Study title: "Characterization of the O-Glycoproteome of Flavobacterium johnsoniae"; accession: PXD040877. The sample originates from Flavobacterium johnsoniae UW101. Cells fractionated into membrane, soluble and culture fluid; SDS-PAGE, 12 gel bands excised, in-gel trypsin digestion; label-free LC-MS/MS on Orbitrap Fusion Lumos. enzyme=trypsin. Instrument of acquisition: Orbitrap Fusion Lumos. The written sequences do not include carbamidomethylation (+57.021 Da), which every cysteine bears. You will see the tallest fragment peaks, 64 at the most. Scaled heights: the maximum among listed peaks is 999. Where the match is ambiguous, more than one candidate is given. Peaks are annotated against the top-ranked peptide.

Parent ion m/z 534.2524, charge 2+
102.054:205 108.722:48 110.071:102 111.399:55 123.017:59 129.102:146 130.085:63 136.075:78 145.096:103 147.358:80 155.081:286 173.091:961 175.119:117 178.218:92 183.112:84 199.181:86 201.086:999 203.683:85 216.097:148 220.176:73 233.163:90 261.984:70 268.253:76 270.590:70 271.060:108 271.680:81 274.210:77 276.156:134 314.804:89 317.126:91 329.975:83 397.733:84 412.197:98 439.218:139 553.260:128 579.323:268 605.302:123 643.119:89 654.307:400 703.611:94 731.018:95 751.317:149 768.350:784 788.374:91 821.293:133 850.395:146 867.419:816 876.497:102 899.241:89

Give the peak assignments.
E immonium	102.05
y1-H2O	129.10
y1-NH3	130.09
Y immonium	136.08
a2	173.09
b2	201.09
int. NT	216.10
y2	276.16
y3	439.22
y4	553.26
y5	654.31
y6-NH3	751.32
y6	768.35
y7-NH3	850.40
y7	867.42

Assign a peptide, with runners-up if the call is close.
#1 AEVNTNYEK (secure, 99%)

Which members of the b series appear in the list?
b2.

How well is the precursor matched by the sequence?
Expected m/z 534.2538; deviation -2.7 ppm.

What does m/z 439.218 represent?
The peak at m/z 439.218 belongs to y3, i.e. the last 3 residues (YEK), charge 1+.

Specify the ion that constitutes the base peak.
That peak, m/z 201.086, is b2: the first 2 residues (AE), charge 1+.